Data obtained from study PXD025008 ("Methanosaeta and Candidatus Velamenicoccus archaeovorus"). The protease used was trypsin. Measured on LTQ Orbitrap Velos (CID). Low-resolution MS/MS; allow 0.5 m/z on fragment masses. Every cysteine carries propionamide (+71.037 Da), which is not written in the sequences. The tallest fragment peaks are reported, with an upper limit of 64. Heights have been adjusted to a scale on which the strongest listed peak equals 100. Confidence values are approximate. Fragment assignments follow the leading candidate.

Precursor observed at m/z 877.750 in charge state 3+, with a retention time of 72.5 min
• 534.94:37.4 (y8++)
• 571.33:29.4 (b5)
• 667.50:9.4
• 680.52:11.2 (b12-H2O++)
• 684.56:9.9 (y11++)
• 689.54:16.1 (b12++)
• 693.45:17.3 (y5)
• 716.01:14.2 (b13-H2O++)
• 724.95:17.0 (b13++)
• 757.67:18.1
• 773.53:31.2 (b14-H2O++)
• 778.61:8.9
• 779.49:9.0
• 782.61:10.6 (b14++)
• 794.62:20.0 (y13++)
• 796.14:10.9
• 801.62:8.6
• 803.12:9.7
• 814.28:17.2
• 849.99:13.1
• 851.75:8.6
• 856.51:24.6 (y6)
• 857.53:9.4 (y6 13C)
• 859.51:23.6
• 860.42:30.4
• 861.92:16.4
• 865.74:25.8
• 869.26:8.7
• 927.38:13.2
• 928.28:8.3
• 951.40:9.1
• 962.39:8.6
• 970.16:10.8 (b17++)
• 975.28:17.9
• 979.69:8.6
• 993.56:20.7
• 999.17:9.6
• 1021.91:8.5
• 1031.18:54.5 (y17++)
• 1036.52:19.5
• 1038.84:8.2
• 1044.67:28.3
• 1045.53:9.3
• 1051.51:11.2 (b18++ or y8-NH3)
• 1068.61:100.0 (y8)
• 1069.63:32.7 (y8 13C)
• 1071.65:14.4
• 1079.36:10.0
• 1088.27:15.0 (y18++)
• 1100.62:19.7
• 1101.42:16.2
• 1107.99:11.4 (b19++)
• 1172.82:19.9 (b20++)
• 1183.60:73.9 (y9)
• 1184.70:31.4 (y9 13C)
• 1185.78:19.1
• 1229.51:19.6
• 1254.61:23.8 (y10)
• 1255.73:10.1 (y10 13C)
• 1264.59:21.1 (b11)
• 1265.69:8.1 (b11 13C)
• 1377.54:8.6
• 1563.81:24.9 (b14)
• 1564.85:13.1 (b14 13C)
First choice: LDIDNPQTM(ox)GYLADPDYYLEIR - secure, 99%
Modifications: oxidation on M9; Monoisotopic mass: 2630.2210 Da; Matched intensity: 59%; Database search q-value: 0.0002